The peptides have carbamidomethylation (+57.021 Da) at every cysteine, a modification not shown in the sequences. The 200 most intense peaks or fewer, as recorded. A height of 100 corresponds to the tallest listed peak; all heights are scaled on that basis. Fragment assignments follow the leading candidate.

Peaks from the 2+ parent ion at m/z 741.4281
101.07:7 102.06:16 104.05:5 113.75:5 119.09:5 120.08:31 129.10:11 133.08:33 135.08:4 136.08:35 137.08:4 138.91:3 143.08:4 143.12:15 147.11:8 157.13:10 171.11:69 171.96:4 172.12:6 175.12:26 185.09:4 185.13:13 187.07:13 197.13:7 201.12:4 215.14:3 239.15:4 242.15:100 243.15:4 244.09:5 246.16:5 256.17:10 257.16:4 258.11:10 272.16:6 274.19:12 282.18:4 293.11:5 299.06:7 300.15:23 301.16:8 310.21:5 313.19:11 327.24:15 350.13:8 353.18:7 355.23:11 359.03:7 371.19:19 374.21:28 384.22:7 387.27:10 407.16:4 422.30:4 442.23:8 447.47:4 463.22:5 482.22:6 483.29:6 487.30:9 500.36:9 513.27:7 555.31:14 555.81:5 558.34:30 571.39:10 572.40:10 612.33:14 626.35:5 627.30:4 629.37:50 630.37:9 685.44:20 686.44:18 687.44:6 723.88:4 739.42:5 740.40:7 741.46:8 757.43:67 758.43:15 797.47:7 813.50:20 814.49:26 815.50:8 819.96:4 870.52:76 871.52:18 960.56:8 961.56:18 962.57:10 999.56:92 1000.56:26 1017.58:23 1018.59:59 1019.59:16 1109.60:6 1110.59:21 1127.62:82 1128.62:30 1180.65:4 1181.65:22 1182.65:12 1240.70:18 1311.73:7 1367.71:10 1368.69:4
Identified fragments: y1 (175.12), y2 (246.16), y4 (374.21), y5 (487.30), y6 (558.34), y7 (629.37), y8 (757.43), y9 (870.52), y10 (999.56), y11 (1127.62), y12 (1240.70), y13 (1311.73), b2 (171.11), b3 (242.15), b4 (355.23), b5 (483.29), b6 (612.33), y11-H2O (1109.60), y11-NH3 (1110.59), y11-H2O++ (555.31), a2 (143.12), a4 (327.24), internal-AA (143.08), internal-AL-CO (157.13), internal-AL (185.13), internal-AAL (256.17), internal-QE (258.11), internal-ALQ (313.19), internal-LQE-H2O (353.18), internal-LQE (371.19), internal-AALQ (384.22), internal-ALQE (442.23), imm. Q (101.07), imm. E (102.06), b2 M+1 (172.12), b3 M+1 (243.15), y11-H2O++ M+1 (555.81), y7 M+1 (630.37), y8 M+1 (758.43), y9 M+1 (871.52), y10 M+1 (1000.56), y11 M+1 (1128.62)
Plausible peptides:
1. VAALQEIQAAIGAAR - firm, 99%
PTMs: none | Chemical formula: C64H112N20O20 | Precursor error: +3.7 ppm | Explained intensity: 60% | Bonds covered: 12 of 14 | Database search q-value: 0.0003 | Protein match: UPF0182 protein Rv3193c (Rv3193c, P9WFL3) | Position in protein: 949-963 | Taxon: Mycobacterium tuberculosis | Precursor neutral mass: 1480.842 Da | Residues whose order the peaks leave open: V1-A2, G12-A13
Another precursor seems to contribute: LGEYGFQNALIVR (2+), giving y2 (274.19), b3 (300.15), y3 (387.27), b4 (463.22), y4 (500.36), y5 (571.39), y6 (685.44), y7 (813.50), y8 (960.56), y9 (1017.58), y10 (1180.65)

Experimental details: Species listed for the study: Homo sapiens and Mycobacterium tuberculosis H37Rv. Sample details: material: exhaled breath condensate; extract: total protein, trypsin digest. Proteins were proteolysed with trypsin. Acquisition instrument: Q Exactive HF-X.